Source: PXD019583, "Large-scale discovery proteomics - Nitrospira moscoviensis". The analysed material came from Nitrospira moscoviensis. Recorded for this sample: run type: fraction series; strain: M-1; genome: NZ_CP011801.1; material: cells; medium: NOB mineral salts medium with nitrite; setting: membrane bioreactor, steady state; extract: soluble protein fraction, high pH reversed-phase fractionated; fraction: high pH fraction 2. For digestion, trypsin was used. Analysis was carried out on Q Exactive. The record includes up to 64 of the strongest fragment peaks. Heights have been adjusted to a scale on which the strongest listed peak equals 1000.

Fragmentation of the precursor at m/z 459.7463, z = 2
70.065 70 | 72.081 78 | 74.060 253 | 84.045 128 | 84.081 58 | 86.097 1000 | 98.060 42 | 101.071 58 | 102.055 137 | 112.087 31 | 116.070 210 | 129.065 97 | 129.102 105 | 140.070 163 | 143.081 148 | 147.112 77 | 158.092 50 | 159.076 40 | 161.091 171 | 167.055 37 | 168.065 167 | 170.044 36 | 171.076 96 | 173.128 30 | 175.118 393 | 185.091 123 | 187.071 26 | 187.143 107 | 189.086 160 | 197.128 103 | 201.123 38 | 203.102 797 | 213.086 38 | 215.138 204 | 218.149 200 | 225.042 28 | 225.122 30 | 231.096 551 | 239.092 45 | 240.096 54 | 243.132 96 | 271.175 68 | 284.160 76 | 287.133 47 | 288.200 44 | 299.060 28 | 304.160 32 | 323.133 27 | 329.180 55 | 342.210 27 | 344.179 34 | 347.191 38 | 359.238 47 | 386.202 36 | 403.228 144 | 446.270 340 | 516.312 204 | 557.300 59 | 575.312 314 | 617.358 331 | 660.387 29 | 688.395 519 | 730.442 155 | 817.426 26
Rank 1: TELESALR (confident, 99%)
PTMs: none
Monoisotopic mass: 917.4818 Da
Source protein: Beta sliding clamp (dnaN, A0A0K2G663)
Protein's organism: Nitrospira moscoviensis
Measured neutral mass: 917.478 Da
Fragment assignments:
74.060 a1
84.045 E-H2O immonium
86.097 L/I immonium
102.055 E immonium
112.087 R-NH3 immonium
158.092 y1-NH3
159.076 int. SA
175.118 y1
203.102 a2
213.086 b2-H2O
215.138 int. EL-CO
225.122 int. EL-H2O
231.096 b2
243.132 int. EL
271.175 y2-NH3
288.200 y2
342.210 y3-NH3
344.179 b3
359.238 y3
446.270 y4
557.300 y5-H2O
575.312 y5
688.395 y6
Likely also present: STLTIVER, charge 2, m/z 459.76; its peaks: b2 189.086, y2 304.160, y3 403.228, y4 516.312, y5 617.358, y6 730.442